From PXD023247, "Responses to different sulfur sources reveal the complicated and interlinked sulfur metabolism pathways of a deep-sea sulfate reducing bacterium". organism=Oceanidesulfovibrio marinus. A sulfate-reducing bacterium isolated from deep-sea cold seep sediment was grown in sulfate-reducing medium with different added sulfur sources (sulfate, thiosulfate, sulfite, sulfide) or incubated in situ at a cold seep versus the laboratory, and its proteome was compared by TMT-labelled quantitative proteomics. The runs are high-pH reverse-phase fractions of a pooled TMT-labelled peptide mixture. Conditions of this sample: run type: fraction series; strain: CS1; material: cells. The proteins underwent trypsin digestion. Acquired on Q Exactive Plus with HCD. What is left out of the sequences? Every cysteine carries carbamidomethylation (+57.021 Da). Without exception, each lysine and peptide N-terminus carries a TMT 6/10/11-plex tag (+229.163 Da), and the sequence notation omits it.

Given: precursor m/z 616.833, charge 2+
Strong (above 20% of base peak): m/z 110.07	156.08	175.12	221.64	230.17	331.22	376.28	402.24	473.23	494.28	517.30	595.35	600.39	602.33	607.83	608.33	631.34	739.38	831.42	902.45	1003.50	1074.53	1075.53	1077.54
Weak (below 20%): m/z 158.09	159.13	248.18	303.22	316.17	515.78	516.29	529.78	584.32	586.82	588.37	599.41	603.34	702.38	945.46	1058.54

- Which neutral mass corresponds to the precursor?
  1231.651 Da, obtained as 2 × (m/z − 1.00728).

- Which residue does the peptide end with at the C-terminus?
  It is arginine (R).

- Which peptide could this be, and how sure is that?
  1. TYHAEGGIR (0.99)

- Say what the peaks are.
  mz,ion
175.12,y1
402.24,y4
602.33,y6
739.38,y7
902.45,y8
331.22,b1
494.28,b2
631.34,b3
702.38,b4
831.42,b5
945.46,b7
473.23,b7 2+
1058.54,b8
529.78,b8 2+
158.09,y1-NH3
584.32,y6-H2O
303.22,a1
603.34,a3
607.83,precursor-H2O 2+
110.07,imm. H
230.17,whole tag
608.33,precursor-H2O 2+ isotope

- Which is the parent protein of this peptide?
  DNA gyrase subunit B (gyrB, A0A6P1ZNB8), residues 216 to 224.

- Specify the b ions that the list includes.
  b1, b2, b3, b4, b5, b7 and b8.

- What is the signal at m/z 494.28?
  Assignment for m/z 494.28: b2, i.e. the first 2 residues (TY), charge 1+.

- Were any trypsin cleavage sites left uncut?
  Missed cleavages: none.